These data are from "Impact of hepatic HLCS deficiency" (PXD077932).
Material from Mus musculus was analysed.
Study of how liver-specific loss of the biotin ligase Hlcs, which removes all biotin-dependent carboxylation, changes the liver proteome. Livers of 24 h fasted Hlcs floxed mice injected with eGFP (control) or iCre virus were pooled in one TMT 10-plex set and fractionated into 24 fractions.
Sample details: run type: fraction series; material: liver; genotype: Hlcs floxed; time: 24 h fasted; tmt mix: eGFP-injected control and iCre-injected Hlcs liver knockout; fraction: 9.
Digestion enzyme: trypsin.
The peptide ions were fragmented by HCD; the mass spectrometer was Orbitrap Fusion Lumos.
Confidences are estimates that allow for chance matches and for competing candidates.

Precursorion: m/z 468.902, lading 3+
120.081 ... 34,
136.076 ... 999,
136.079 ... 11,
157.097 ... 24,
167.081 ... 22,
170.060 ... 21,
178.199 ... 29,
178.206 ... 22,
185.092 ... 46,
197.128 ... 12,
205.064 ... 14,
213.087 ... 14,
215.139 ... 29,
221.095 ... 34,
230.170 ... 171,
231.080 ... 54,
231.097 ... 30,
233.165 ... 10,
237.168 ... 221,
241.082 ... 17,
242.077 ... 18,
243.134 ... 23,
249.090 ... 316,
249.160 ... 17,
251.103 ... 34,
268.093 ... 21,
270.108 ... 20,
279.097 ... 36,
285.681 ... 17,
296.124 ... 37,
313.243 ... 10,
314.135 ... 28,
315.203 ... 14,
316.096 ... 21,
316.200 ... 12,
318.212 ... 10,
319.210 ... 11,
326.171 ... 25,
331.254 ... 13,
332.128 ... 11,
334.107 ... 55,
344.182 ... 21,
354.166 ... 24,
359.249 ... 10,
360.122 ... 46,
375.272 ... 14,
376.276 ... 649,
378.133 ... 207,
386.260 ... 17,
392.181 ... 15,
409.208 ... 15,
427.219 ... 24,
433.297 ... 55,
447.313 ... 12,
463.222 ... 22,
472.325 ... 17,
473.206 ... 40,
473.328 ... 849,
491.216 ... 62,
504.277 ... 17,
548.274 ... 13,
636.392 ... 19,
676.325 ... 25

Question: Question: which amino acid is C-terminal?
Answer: Lysine, i.e. K.

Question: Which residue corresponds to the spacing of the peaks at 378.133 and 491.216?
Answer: Here the gap is 113.083, a match for leucine or isoleucine (L/I) with its residue mass of 113.084.

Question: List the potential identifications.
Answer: M(ox)TELYDYPK(tmt) (confident)

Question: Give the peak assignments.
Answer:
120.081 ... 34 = none,
136.076 ... 999 = immonium Y,
136.079 ... 11 = none,
157.097 ... 24 = none,
167.081 ... 22 = none,
170.060 ... 21 = none,
178.199 ... 29 = none,
178.206 ... 22 = none,
185.092 ... 46 = b_2-CH4SO,
197.128 ... 12 = none,
205.064 ... 14 = none,
213.087 ... 14 = internal TE-H2O,
215.139 ... 29 = internal EL-CO,
221.095 ... 34 = a_2,
230.170 ... 171 = intact tag,
231.080 ... 54 = b_2-H2O,
231.097 ... 30 = internal TE,
233.165 ... 10 = none,
237.168 ... 221 = y_2^2+,
241.082 ... 17 = none,
242.077 ... 18 = none,
243.134 ... 23 = internal EL,
249.090 ... 316 = b_2,
249.160 ... 17 = none,
251.103 ... 34 = internal YD-CO,
268.093 ... 21 = none,
270.108 ... 20 = none,
279.097 ... 36 = internal YD,
285.681 ... 17 = none,
296.124 ... 37 = none,
313.243 ... 10 = none,
314.135 ... 28 = b_3-CH4SO,
315.203 ... 14 = none,
316.096 ... 21 = none,
316.200 ... 12 = none,
318.212 ... 10 = none,
319.210 ... 11 = none,
326.171 ... 25 = internal TEL-H2O,
331.254 ... 13 = none,
332.128 ... 11 = none,
334.107 ... 55 = none,
344.182 ... 21 = internal TEL,
354.166 ... 24 = none,
359.249 ... 10 = y_1-NH3,
360.122 ... 46 = b_3-H2O,
375.272 ... 14 = none,
376.276 ... 649 = y_1,
378.133 ... 207 = b_3,
386.260 ... 17 = none,
392.181 ... 15 = internal LYD,
409.208 ... 15 = none,
427.219 ... 24 = b_4-CH4SO,
433.297 ... 55 = none,
447.313 ... 12 = none,
463.222 ... 22 = precursor-NH3^3+,
472.325 ... 17 = none,
473.206 ... 40 = b_4-H2O,
473.328 ... 849 = y_2,
491.216 ... 62 = b_4,
504.277 ... 17 = none,
548.274 ... 13 = none,
636.392 ... 19 = y_3,
676.325 ... 25 = none

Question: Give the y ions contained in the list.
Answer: y1, y2 and y3.